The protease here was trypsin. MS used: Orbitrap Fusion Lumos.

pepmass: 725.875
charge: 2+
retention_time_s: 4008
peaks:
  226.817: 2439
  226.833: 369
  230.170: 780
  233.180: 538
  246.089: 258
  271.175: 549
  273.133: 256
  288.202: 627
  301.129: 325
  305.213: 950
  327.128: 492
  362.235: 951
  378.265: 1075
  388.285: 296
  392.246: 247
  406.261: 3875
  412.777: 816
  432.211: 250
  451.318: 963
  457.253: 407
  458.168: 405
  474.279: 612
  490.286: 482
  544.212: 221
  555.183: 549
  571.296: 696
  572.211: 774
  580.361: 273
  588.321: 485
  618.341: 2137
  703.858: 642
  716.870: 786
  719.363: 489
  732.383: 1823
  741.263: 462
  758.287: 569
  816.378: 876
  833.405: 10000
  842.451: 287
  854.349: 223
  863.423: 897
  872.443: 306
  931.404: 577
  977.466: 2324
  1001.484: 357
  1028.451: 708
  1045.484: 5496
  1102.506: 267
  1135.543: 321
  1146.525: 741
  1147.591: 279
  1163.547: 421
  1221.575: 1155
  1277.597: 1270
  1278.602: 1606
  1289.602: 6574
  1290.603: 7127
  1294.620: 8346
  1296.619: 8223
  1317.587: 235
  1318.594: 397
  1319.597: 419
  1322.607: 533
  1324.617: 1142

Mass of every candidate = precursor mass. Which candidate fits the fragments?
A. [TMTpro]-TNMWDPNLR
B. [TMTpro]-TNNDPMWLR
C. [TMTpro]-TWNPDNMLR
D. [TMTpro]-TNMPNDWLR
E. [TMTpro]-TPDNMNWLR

Option E, [TMTpro]-TPDNMNWLR.

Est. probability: 99%
Ion assignments: 288.20: y2; 474.28: y3; 588.32: y4; 719.36: y5; 833.41: y6; 1045.48: y8; 406.26: b1; 618.34: b3; 732.38: b4; 863.42: b5; 977.47: b6; 1163.55: b7; 271.18: y2-NH3; 457.25: y3-NH3; 571.30: y4-NH3; 816.38: y6-NH3; 931.40: y7-NH3; 1028.45: y8-NH3; 1146.53: b7-NH3; 378.27: a1; 1135.54: a7; 716.87: precursor-H2O^2; 246.09: internal NM; 273.13: internal NW-CO; 301.13: internal NW; 327.13: internal PDN; 458.17: internal PDNM; 572.21: internal PDNMN; 758.29: internal PDNMNW; 305.21: cleaved tag